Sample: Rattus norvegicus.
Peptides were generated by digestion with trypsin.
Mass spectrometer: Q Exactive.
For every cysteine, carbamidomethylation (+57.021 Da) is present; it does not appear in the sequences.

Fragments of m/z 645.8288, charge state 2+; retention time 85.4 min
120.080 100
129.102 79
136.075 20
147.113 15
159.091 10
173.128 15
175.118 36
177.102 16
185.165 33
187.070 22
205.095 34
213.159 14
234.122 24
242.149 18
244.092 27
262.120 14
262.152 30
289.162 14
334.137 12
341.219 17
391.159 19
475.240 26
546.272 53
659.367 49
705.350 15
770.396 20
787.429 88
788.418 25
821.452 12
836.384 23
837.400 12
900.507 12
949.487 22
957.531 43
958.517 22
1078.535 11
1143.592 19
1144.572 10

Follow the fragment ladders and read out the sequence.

The neutral mass calculated from the precursor m/z 645.8288 and charge 2+ is 1289.643 Da.

y series from the C-terminal end, starting value H2O + H+ (19.018):
y1 175.118: +156.100 = R
y2 289.162: +114.044 = N
y3 475.240: +186.078 = W
y4 546.272: +71.032 = A
y5 659.367: +113.095 = L/I
y6 787.429: +128.062 = Q
y7 900.507: +113.078 = L/I
y8 957.531: +57.024 = G
y? 1143.592: +186.061 = a gap, perhaps W, or A + D, or E + G
Step from the final y ion to the whole peptide (MH+): 147.06 = F

b ladder (N-terminus first), start = proton (1.007):
b2 205.095: +204.088 = a gap, perhaps F + G
b3 334.137: +129.042 = E
b4 391.159: +57.022 = G

Joining the ladders at b 205.095 and y 1143.592: 57.03 = G

The peptide FGEGIQLAWNR is the match, with a theoretical mass of 1289.652 Da. The masses do not tell L from I, so that choice is not read from the ladders.

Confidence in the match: 99%
Explained peaks: 175.12 = y1 | 289.16 = y2 | 475.24 = y3 | 546.27 = y4 | 659.37 = y5 | 787.43 = y6 | 900.51 = y7 | 957.53 = y8 | 1143.59 = y10 | 205.10 = b2 | 334.14 = b3 | 391.16 = b4 | 770.40 = y6-NH3 | 177.10 = a2 | 187.07 = int GE | 242.15 = int IQ | 244.09 = int GEG | 120.08 = imm F | 159.09 = imm W